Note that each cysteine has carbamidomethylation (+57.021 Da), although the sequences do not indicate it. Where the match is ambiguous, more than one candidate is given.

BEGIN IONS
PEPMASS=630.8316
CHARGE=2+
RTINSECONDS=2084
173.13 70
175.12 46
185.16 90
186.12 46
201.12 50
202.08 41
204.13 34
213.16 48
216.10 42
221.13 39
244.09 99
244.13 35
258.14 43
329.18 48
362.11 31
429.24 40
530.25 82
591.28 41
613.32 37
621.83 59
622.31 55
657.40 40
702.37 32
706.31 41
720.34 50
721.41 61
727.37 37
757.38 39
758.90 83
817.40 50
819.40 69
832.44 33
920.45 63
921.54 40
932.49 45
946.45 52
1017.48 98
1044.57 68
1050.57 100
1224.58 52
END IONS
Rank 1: SIQLLDSNNTR, 99%
Calculated monoisotopic mass: 1259.6470 Da | Backbone bonds with an ion: 6 of 10 | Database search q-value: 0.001 | Taxon: Phaeodactylum tricornutum | Neutral mass: 1259.649 Da | Order not shown by the fragments: S1-I2, S7-T10
Annotation: a_2 173.13, y_1 175.12, b_2 201.12, b_3 329.18, y_5 591.28, p-H2O^2+ 621.83, p-NH3^2+ 622.31, y_6 706.31, y_7 819.40, y_8 932.49

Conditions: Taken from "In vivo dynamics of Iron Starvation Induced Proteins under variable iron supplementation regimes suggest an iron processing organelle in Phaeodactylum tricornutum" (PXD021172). The specimen is from Phaeodactylum tricornutum. The sample: material: cells. Enzyme: trypsin. Spectrometer: Q Exactive Plus.